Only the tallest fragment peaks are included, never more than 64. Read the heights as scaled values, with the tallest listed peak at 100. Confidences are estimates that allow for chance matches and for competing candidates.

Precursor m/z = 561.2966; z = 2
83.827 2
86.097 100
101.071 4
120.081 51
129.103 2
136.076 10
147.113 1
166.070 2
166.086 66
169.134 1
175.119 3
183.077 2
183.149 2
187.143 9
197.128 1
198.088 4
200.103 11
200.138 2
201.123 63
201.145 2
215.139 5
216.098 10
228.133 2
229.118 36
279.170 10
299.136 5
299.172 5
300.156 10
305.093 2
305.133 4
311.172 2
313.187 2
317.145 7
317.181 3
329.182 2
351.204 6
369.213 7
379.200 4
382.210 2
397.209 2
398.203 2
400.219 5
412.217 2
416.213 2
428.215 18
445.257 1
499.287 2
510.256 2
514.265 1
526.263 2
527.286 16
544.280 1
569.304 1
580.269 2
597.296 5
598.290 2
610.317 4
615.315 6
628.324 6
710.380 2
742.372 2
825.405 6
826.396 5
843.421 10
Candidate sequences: {"DIAQVTNTLF": 0.99}
Modifications: none
Chemical formula: C50H80N12O17
Calculated mass: 1120.5764 Da
Error: +2.0 ppm
Explained intensity: 85%
Protein: Calponin-homology (CH) domain-containing protein (PSYICH_LOCUS7591, A0A9P0CUG5)
Residues the ladder does not order: D1-I2
Interpreted peaks:
83.827 2 ?
86.097 100 imm L/I
101.071 4 imm Q
120.081 51 imm F
129.103 2 ?
136.076 10 ?
147.113 1 ?
166.070 2 ?
166.086 66 y1
169.134 1 ?
175.119 3 ?
183.077 2 ?
183.149 2 ?
187.143 9 internal-TL-CO
197.128 1 internal-TL-H2O
198.088 4 internal-TN-H2O
200.103 11 internal-AQ
200.138 2 internal-QV-CO
201.123 63 a2
201.145 2 ?
215.139 5 internal-TL
216.098 10 internal-TN
228.133 2 internal-QV
229.118 36 b2
279.170 10 y2
299.136 5 internal-TNT-H2O
299.172 5 internal-AQV
300.156 10 b3
305.093 2 ?
305.133 4 ?
311.172 2 internal-QVT-H2O
313.187 2 internal-IAQ
317.145 7 internal-TNT
317.181 3 ?
329.182 2 internal-QVT
351.204 6 ?
369.213 7 ?
379.200 4 ?
382.210 2 ?
397.209 2 ?
398.203 2 ?
400.219 5 a4
412.217 2 ?
416.213 2 internal-VTNT
428.215 18 b4
445.257 1 ?
499.287 2 a5
510.256 2 b5-NH3
514.265 1 ?
526.263 2 ?
527.286 16 b5
544.280 1 ?
569.304 1 ?
580.269 2 ?
597.296 5 ?
598.290 2 ?
610.317 4 b6-H2O
615.315 6 ?
628.324 6 b6
710.380 2 ?
742.372 2 b7
825.405 6 b8-H2O
826.396 5 b8-NH3
843.421 10 b8

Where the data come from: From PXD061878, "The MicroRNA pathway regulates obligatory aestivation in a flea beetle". Origin (species): Psylliodes chrysocephalus. Conditions of this sample: material: whole body, adult females (pool of 4). Protease for the digest: trypsin. For these measurements the instrument was Q Exactive and fragmentation was done by HCD.